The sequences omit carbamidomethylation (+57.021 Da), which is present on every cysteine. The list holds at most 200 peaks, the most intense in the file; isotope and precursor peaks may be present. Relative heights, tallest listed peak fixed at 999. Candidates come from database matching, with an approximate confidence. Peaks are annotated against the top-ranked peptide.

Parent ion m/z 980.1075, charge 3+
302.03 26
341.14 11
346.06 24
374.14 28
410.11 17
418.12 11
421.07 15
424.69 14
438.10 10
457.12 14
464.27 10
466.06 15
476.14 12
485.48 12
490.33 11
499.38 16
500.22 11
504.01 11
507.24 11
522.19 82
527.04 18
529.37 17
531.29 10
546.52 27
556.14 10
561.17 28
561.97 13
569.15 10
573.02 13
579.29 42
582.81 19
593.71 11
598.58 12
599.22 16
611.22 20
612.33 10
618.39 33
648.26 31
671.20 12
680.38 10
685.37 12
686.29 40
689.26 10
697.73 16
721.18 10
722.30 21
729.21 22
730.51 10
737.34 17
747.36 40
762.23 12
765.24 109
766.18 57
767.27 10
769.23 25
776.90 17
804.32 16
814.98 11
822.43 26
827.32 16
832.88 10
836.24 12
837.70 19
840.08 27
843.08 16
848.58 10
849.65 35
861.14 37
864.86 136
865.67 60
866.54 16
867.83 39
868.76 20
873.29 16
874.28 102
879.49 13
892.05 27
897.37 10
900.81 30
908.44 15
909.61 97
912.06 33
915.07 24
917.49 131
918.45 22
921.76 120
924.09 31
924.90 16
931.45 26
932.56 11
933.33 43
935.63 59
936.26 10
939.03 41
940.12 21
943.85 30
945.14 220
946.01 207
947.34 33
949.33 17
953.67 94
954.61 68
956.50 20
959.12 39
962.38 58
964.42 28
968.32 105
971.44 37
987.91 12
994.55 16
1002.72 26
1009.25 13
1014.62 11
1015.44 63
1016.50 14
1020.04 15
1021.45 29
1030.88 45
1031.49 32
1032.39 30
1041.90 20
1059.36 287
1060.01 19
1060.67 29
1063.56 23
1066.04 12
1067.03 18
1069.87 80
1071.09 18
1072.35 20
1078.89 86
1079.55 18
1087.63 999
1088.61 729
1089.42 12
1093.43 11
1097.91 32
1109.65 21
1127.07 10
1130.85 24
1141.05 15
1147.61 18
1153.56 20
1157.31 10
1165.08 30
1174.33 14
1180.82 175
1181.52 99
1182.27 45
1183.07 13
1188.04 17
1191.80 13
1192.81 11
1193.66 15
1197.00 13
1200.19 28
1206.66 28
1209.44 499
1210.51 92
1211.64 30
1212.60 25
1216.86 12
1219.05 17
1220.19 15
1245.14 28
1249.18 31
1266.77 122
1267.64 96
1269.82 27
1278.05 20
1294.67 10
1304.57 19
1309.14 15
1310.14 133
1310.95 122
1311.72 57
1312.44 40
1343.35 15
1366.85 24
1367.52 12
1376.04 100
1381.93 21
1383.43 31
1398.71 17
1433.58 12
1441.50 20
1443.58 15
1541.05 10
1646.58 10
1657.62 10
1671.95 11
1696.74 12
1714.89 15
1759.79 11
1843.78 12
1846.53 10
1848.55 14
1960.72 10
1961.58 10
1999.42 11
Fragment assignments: 1087.63: y20++, 1209.44: y22++, 1059.36: y19++, 1180.82: y21++, 864.86: y15++, 1310.14: y24++, 917.49: y25+++, 1266.77: y23++, 921.76: y16++, 765.24: b7+, 1376.04: y25++, 1078.89: y20-H2O++ or y20-NH3++, 522.19: b5+, 766.18: b7+ M+1, 579.29: b6+, 747.36: b7-H2O+, 924.09: b18++, 561.17: b6-H2O+, 302.03: b3-H2O+, 822.43: b8+
Ranked matches:
* TSMSDGWGGSMIGTEFSDIMYGVPKER (99%)
Calculated monoisotopic mass: 2937.2983 Da | Mass error: +0.8 ppm | Cleavages seen: 10 of 26 | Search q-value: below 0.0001 | Measured neutral mass: 2937.301 Da

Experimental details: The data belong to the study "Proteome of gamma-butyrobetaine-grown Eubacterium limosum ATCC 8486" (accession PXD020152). The specimen is from Eubacterium limosum. Conditions of this sample: strain: ATCC 8486; genome: CP019962.1; material: cells; treatment: gamma-butyrobetaine as growth substrate; dose: 50 mM; medium: defined anaerobic low salt medium. Enzymatic digestion was performed using trypsin. Spectrometer: Orbitrap Fusion. Fragment tolerance: 0.5 m/z.